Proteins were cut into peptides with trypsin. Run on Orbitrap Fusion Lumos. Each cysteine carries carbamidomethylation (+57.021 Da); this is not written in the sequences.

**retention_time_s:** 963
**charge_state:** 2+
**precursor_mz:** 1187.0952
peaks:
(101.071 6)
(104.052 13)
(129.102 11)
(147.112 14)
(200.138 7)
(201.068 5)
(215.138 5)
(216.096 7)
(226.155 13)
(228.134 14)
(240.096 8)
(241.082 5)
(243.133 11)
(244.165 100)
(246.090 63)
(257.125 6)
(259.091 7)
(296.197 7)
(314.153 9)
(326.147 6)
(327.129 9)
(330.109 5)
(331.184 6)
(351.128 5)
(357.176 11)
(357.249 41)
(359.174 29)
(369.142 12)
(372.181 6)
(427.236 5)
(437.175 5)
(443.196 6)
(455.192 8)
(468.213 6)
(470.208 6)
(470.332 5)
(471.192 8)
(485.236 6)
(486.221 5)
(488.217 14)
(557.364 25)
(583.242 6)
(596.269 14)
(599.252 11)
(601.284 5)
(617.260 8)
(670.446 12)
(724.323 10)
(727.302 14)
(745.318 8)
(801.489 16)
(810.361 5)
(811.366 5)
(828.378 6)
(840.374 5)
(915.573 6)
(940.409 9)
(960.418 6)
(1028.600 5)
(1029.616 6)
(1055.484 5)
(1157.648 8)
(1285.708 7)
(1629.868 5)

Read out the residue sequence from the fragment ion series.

The neutral mass is 2372.176 Da for the 2+ precursor at m/z 1187.0952.

y ladder from the C-terminus, baseline water + proton = 19.018:
y1 147.112: +128.094 = K
y2 244.165: +97.053 = P
y3 357.249: +113.084 = L/I
y4 470.332: +113.083 = L/I
y5 557.364: +87.032 = S
y6 670.446: +113.082 = L/I
y7 801.489: +131.043 = M
y ion 1157.648: +356.159 = a stretch of undetermined residues
y ion 1285.708: +128.060 = Q
Gap between the last y ion and the whole peptide (MH+): 1087.48 = a stretch of undetermined residues

Here is the b series, read from the N-terminus and starting from a proton (1.007):
b2 246.090: +245.083 = a gap that could be M + N
b3 359.174: +113.084 = L/I
b4 488.217: +129.043 = E
b5 617.260: +129.043 = E
b6 745.318: +128.058 = Q

Joining the ladders at b 745.318 and y 1285.708: 343.16 = a stretch of undetermined residues

What the steps support is [245.083 Da]LEEQ[343.16 Da]Q[356.159 Da]MLSLLPK; they leave the rest open. Leu and Ile weigh the same, so both are written L.

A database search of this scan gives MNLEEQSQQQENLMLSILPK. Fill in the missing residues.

Gap 245.083 -> MN (245.083)
Gap 343.16 -> SQQ (343.149)
Gap 356.159 -> ENL (356.170)
The whole peptide comes to 2372.172 Da, against 2372.176 measured.

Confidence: 99%
Ion assignments: 101.071 is Imm-Q; 104.052 is Imm-M; 129.102 is y1-H2O; 147.112 is y1; 200.138 is int(NL-CO); 215.138 is int(LE-CO); 216.096 is int(QS); 226.155 is y2-H2O; 228.134 is int(NL); 241.082 is int(EE-H2O); 243.133 is int(LE); 244.165 is y2; 246.090 is b2; 257.125 is int(QQ); 259.091 is int(EE); 357.176 is int(NLE); 357.249 is y3; 359.174 is b3; 470.208 is b4-H2O; 470.332 is y4; 471.192 is b4-NH3; 485.236 is int(QENL); 486.221 is int(NLEE); 488.217 is b4; 557.364 is y5; 599.252 is b5-H2O; 617.260 is b5; 670.446 is y6; 727.302 is b6-H2O; 745.318 is b6; 801.489 is y7; 1157.648 is y10; 1285.708 is y11